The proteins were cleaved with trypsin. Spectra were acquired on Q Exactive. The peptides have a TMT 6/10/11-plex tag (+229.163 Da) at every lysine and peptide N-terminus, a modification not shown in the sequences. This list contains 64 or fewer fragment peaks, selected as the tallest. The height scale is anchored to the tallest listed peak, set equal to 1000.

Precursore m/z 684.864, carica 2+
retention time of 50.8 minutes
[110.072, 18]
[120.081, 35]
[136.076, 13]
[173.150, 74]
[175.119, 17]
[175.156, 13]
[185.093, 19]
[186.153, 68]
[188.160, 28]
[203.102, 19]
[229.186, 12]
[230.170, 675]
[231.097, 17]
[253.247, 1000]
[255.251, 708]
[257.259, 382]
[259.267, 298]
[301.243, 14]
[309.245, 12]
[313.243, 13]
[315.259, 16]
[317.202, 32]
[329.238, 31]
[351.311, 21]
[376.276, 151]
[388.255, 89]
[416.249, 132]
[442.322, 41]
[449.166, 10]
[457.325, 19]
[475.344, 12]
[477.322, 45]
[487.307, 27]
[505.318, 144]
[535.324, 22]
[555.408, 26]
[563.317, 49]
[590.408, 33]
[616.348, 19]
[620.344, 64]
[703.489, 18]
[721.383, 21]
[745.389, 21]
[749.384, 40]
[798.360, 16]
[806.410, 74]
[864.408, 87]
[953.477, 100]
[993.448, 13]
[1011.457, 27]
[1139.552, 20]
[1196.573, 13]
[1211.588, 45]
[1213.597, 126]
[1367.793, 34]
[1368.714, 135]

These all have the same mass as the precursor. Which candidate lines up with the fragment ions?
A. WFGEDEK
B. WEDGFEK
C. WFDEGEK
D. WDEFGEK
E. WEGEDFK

Choose A, WFGEDEK. For the b and y ions, the match counts are 10 for A, 6 for B, 8 for C, 6 for D and 4 for E.

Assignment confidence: 0.99
Fragment ions: 120.08 F immonium | 230.17 intact tag | 376.28 y1 | 388.26 a1 | 416.25 b1 | 487.31 y2-H2O | 505.32 y2 | 535.32 a2 | 563.32 b2 | 620.34 b3 | 721.38 a4 | 749.38 b4 | 806.41 y5 | 864.41 b5 | 953.48 y6 | 993.45 b6 | 1368.71 precursor